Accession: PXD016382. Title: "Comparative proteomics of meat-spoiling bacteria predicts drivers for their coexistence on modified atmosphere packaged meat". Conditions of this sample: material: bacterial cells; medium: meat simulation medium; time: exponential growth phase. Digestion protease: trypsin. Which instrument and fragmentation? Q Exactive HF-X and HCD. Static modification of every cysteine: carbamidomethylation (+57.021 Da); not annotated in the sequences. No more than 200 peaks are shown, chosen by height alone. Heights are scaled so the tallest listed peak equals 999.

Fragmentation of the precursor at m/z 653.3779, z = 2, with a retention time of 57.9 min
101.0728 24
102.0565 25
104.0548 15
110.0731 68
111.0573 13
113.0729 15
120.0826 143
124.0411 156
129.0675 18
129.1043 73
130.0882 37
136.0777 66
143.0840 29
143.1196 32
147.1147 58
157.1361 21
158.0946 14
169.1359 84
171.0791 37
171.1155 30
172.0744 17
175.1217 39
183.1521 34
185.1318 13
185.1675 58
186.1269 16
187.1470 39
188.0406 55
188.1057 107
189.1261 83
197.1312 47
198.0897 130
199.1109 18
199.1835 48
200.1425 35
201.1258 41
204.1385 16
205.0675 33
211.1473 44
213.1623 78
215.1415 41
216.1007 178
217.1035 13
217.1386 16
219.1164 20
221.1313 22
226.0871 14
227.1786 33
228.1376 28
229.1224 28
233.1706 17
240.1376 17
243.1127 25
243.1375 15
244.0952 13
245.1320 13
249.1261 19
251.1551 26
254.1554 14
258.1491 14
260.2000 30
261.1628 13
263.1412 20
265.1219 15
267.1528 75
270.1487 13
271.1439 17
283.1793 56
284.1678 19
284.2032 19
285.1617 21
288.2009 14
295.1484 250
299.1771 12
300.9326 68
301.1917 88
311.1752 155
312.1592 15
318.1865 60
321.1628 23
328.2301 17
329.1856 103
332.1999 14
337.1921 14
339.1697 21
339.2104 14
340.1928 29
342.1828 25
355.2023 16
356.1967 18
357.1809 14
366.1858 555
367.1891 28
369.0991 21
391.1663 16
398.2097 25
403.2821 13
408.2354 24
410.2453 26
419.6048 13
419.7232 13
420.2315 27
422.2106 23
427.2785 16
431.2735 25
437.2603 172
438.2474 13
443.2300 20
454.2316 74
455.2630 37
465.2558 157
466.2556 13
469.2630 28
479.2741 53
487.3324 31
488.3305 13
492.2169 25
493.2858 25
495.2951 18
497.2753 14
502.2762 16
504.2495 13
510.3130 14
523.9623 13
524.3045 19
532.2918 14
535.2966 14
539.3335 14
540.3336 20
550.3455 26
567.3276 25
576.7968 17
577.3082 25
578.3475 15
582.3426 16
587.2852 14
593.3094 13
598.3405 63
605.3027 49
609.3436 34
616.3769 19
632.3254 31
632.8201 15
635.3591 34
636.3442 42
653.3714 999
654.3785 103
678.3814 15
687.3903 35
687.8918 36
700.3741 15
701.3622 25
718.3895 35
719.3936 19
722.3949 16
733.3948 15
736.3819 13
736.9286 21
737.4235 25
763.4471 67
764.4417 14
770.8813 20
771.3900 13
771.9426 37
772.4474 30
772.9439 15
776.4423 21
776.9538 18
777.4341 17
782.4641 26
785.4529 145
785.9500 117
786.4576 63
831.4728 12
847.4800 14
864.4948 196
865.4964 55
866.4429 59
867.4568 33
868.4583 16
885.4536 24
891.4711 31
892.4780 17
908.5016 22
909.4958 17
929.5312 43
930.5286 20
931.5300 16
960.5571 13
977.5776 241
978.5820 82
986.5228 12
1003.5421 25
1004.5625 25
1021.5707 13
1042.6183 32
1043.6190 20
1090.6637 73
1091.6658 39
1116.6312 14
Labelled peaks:
* 102.0565 = imm. E
* 120.0826 = imm. F
* 129.1043 = y1-H2O
* 130.0882 = y1-NH3
* 147.1147 = y1
* 188.1057 = a2
* 198.0897 = b2-H2O
* 216.1007 = b2
* 217.1035 = b2 isotope
* 260.2000 = y2
* 301.1917 = a3
* 311.1752 = b3-H2O
* 312.1592 = b3-NH3
* 328.2301 = int TII
* 329.1856 = b3
* 339.1697 = int ENI-H2O
* 357.1809 = int ENI
* 391.1663 = int FEN
* 487.3324 = y4
* 492.2169 = int TFEN
* 504.2495 = int FENI
* 616.3769 = y5
* 763.4471 = y6
* 864.4948 = y7
* 865.4964 = y7 isotope
* 960.5571 = y8-NH3
* 977.5776 = y8
* 978.5820 = y8 isotope
* 1090.6637 = y9
* 1091.6658 = y9 isotope
Likeliest peptide: NTIITFENIIK
Match confidence: 0.90
Modifications: none; Error: +5.5 ppm; Cleavages seen: 8 of 10; Source protein: Spermidine/putrescine import ATP-binding protein PotA (potA, A0AAW9JMG4); Neutral mass: 1304.741 Da